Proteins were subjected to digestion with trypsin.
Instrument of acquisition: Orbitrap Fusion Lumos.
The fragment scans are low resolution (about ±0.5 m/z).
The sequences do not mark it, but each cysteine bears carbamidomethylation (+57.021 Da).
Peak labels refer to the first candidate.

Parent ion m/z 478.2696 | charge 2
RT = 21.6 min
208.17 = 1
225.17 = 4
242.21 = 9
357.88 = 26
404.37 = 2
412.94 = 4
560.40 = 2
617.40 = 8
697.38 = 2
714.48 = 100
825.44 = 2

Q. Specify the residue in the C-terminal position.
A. Arginine (R).

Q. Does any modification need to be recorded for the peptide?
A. Modifications to report: none.

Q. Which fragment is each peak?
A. b2-NH3 = 225.17, b2 = 242.21, y7^2 = 357.88, y3 = 404.37, y8-H2O^2 = 412.94, y5 = 560.40, y6 = 617.40, y7-NH3 = 697.38, y7 = 714.48, y8-NH3 = 825.44

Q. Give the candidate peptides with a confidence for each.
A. IQPGGVQTR
Est. probability: 99%

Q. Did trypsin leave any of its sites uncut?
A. None.

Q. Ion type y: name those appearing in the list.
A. y3, y5, y6 and y7.

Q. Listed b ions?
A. b2.

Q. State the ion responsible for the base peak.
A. The ion y7 accounts for m/z 714.48: the last 7 residues (PGGVQTR), charge 1+.